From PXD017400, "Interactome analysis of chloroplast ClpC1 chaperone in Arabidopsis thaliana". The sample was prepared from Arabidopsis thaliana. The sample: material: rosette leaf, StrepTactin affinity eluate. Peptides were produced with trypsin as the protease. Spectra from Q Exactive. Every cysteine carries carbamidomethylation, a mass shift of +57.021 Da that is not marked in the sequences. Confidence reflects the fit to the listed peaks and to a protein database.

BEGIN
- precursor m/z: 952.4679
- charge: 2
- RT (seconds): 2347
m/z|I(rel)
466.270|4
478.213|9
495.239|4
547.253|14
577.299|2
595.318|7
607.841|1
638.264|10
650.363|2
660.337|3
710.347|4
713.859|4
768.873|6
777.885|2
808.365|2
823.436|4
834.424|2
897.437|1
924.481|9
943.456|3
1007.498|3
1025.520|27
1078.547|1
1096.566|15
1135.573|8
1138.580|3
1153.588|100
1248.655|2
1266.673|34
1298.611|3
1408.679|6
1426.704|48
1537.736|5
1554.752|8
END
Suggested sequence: GELRCIGATTLDEYRK with a sodium ion in place of a proton (+21.982 Da) (unlocalised) - 0.90
Peaks accounted for: y3 466.270 | y10^2 577.299 | y4 595.318 | b5 638.264 | y5 710.347 | y12^2 713.859 | b7 808.365 | y6 823.436 | y7 924.481 | prec-H2O^2 943.456 | y8-H2O 1007.498 | y8 1025.520 | y9-H2O 1078.547 | y9 1096.566 | y10-H2O 1135.573 | y10 1153.588 | y11-H2O 1248.655 | y11 1266.673 | y12-H2O 1408.679 | y12 1426.704